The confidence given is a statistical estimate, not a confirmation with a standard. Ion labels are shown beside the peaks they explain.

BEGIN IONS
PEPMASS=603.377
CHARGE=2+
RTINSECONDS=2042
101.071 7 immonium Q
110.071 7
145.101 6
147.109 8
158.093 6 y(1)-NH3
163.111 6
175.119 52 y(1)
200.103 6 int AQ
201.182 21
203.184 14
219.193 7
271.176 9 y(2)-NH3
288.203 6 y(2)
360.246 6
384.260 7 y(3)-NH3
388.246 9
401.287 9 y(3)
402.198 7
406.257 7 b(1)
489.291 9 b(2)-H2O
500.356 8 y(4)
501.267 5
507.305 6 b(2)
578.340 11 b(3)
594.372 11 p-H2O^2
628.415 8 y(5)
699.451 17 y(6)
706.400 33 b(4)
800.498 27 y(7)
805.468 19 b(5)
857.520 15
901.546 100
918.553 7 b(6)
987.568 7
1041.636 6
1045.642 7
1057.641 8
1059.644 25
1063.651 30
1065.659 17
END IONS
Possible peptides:
1. [iTRAQ8plex]-TTAQVLIR (prob. 0.99)
Modifications: an iTRAQ 8-plex tag on the N-terminus
Molecular formula: C46[13C]7H96N15[15N]O15
Bond coverage: 7 of 7
Observed mass: 1204.739 Da
Order not shown by the fragments: none

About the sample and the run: Biological source: Capra hircus. Experimental condition: strain: Anhui white goat; material: ovary; itraq mix: prepubertal and pubertal ovaries. Digested with trypsin. The mass spectrometer used for acquisition was Q Exactive HF.